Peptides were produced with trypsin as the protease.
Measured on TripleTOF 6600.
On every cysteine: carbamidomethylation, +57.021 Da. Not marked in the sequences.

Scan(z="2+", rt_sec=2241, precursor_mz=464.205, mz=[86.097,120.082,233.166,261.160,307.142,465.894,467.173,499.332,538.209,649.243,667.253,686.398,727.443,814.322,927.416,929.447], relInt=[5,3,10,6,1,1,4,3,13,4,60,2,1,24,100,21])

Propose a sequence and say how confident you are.
LFEACCK
Confidence in the match: 99%

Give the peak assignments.
667.253 is y5, 814.322 is y6, 538.209 is y4, 233.166 is a2, 261.160 is b2, 86.097 is Imm-L/I, 467.173 is y3, 649.243 is y5-18, 120.082 is Imm-F, 307.142 is y2